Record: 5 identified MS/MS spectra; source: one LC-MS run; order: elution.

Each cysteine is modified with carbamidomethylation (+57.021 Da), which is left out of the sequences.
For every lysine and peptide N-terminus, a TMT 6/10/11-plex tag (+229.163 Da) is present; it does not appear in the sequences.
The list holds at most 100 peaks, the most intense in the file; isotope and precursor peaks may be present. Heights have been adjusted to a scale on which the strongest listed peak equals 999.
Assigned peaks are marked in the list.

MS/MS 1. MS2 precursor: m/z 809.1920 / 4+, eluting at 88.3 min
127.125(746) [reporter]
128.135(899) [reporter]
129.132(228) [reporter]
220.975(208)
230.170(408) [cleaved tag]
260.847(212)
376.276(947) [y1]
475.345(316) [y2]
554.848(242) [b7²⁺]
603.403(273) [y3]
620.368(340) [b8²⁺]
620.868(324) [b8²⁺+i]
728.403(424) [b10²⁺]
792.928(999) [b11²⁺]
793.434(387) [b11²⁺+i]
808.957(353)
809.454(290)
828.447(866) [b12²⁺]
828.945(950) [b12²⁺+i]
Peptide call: QKPAPGAMSEEAMLQISAGFQQVK
Chance of being right: 90%
Chemical formula: C134[13C]12H240N33[15N]3O41S2; Monoisotopic mass: 3232.7557 Da; Protein: Piwi-like protein 1 (piwil1, Q8UVX0); Location: 50-73; Organism: Danio rerio; Residues whose order the peaks leave open: Q1-A7, S9-E10, M13-Q21

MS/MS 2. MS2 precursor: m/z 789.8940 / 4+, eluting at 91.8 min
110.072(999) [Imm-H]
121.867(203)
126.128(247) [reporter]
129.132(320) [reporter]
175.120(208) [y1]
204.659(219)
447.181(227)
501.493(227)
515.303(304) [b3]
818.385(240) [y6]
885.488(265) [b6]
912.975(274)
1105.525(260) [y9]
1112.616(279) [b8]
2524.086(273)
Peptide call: GLDIEQVQHVVNFDMPSSIDEYVHR
Chance of being right: 90%
Chemical formula: C136[13C]4H215N36[15N]O44S; Monoisotopic mass: 3155.5549 Da; Protein: Probable ATP-dependent RNA helicase DDX4 isoform X1 (ddx4, A0AC58GIH0); Location: 672-696; Organism: Danio rerio; Residues whose order the peaks leave open: G1-D3, I4-Q6, V7-Q8, H9-P16, S17-I19, D20-H24

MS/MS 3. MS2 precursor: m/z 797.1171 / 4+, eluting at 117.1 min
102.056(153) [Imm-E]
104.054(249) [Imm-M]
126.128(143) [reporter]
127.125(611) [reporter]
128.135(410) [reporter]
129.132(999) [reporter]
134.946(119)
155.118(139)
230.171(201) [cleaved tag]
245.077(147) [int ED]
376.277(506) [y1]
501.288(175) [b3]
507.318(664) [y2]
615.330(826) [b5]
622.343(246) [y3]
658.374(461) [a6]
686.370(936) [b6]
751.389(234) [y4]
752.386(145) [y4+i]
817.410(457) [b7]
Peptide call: AAEGGAMEGEDEEMIESIENLEDMK
Chance of being right: 90%
Chemical formula: C125[13C]8H215N29[15N]2O52S3; Monoisotopic mass: 3184.4504 Da; Protein: DNA replication licensing factor MCM2 (mcm2, A0A0R4IF65); Location: 142-166; Organism: Danio rerio; Residues whose order the peaks leave open: A1-E3, E8-L21

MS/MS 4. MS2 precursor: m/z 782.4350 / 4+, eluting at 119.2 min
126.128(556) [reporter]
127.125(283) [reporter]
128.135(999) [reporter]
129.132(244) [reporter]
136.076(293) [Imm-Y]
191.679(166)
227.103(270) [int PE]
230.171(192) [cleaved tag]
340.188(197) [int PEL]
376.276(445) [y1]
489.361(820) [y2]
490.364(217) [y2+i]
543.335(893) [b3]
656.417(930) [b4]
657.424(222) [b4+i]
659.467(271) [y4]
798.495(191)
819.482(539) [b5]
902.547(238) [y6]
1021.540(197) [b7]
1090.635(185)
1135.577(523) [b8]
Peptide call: ALELYSDNIPAPELQEVLNEGILK
Chance of being right: 90%
Chemical formula: C136[13C]8H234N30[15N]2O44; Monoisotopic mass: 3125.7266 Da; Protein: Protein disulfide-isomerase A6 (pdia6, Q803F3); Location: 265-288; Organism: Danio rerio; Residues whose order the peaks leave open: A1-E3, S6-D7, I9-L18, N19-E20, G21-I22

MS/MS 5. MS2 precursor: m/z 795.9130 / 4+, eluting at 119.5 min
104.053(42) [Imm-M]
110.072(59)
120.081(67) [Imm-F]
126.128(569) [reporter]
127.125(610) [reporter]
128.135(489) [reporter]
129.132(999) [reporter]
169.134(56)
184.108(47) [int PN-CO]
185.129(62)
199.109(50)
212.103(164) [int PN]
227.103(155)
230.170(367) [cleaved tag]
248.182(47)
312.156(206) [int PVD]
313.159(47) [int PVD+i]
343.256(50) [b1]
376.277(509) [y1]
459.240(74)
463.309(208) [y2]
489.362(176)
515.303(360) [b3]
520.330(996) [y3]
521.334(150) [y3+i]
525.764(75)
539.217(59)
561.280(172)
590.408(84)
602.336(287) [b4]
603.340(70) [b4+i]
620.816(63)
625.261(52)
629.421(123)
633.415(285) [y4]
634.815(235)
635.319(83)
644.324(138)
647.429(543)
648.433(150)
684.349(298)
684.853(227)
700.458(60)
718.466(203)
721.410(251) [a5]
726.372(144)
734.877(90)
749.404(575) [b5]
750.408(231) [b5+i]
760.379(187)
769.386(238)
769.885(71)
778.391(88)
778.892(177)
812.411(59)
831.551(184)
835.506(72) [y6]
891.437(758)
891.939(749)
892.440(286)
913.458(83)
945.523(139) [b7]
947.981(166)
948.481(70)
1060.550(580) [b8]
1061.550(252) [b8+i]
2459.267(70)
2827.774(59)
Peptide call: IGDSFPVDPNNTESLVQTAMTTLGSK
Chance of being right: 90%
Chemical formula: C132[13C]8H228N32[15N]2O47S; Monoisotopic mass: 3179.6426 Da; Protein: T-complex protein 1 subunit epsilon (cct5, Q6NVI6); Location: 151-176; Organism: Danio rerio; Residues whose order the peaks leave open: G2-D3, P6-V7, P9-M20
Further peaks fit a co-eluting peptide: NDANPATHAFVTSPEIVTALAIAGTLK, 4+, precursor 795.95. Ions: 459.240 (b2); 489.362 (y2); 590.408 (y3); 644.324 (b4); 647.429 (y4); 718.466 (y5); 812.411 (b6); 831.551 (y6); 913.458 (b7)

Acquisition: The specimen is from Danio rerio. Sample details: material: testis; time: 21 days exposure. Proteins were subjected to digestion with trypsin. Instrument | Q Exactive.